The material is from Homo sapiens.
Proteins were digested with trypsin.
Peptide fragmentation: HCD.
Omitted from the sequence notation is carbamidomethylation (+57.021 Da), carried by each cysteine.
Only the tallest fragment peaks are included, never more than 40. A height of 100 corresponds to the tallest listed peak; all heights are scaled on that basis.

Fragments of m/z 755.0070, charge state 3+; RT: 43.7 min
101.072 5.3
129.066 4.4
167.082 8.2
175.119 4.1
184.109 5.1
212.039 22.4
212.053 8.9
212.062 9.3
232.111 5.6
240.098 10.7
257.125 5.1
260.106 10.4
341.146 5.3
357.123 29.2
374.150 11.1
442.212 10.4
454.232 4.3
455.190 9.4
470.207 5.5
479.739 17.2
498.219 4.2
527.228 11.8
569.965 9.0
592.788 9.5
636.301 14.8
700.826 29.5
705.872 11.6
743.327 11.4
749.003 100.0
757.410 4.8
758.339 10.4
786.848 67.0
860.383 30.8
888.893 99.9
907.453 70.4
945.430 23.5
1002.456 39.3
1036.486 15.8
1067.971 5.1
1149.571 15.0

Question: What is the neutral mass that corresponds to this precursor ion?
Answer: The calculation (m/z − 1.00728) × 3 returns 2261.999 Da.

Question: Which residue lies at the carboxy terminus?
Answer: R, arginine.

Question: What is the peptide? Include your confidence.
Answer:
- QMNLGFGDESPEPEASGRGER [firm]

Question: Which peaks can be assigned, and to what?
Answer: a1 101.072, y1 175.119, a2 232.111, b2 260.106, b3-NH3 357.123, b3 374.150, b4-NH3 470.207, y9^2+ 479.739, b5-NH3 527.228, y11^2+ 592.788, y12^2+ 636.301, y13^2+ 700.826, parent-H2O^3+ 749.003, y14^2+ 758.339, y15^2+ 786.848, y16^2+ 860.383, y17^2+ 888.893, y18^2+ 945.430, y19^2+ 1002.456, y20^2+ 1067.971

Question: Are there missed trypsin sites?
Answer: 1, namely after R18.